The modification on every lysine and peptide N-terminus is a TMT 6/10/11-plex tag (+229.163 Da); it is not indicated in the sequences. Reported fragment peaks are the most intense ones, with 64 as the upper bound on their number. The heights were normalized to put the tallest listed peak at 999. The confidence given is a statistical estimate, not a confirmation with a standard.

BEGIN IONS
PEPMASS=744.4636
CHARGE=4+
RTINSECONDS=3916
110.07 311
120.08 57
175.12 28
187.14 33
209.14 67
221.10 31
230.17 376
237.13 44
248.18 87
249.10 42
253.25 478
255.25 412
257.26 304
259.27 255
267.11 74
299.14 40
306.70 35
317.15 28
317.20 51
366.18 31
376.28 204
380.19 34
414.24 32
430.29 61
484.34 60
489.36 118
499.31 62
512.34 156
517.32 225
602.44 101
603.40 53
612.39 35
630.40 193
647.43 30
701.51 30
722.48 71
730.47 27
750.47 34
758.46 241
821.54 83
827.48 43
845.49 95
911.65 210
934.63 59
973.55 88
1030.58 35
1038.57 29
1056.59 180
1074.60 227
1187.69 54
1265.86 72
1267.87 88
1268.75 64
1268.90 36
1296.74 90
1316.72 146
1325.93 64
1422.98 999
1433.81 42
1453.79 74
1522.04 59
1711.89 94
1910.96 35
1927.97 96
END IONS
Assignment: SLSLQSQTIEHVPGKPLVLLK
Conf.: secure, 99%
Modified residues: only the fixed ones
Molecular formula: C128[13C]12H239N30[15N]3O36
Precursor mass error: +1.8 ppm
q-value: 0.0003
Source protein: N-acyl-aliphatic-L-amino acid amidohydrolase (KIW84_063188, A0A9D5A6G7)
Position in protein: 64-84
Taxon: Pisum sativum
Observed mass: 2973.825 Da
Fragment annotation:
110.07: imm H
209.14: int(HV-CO)
230.17: whole tag
237.13: int(HV)
249.10: int(EH-H2O)
267.11: int(EH)
299.14: int(SQT-H2O)
317.15: int(SQT)
317.20: b1
366.18: int(EHV)
376.28: y1
380.19: int(IEH)
430.29: b2
489.36: y2
499.31: b3-H2O
512.34: int(PGK)
517.32: b3
602.44: y3
612.39: b4-H2O
630.40: b4
701.51: y4
722.48: int(PGKPL)
730.47: a5
758.46: b5
821.54: y11-NH3++
827.48: b6-H2O
845.49: b6
911.65: y6
973.55: b7
1056.59: b8-H2O
1074.60: b8
1187.69: b9
1268.90: y7
1316.72: b10
1325.93: y8
1422.98: y9
1453.79: b11
1522.04: y10

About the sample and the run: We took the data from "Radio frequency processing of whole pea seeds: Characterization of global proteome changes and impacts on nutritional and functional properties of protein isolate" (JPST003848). The sample material stems from Lathyrus oleraceus subsp. oleraceus. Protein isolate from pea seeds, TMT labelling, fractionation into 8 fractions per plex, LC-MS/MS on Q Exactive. The sample: material: seed protein isolate. Proteolytic enzyme: trypsin. Which instrument? Q Exactive.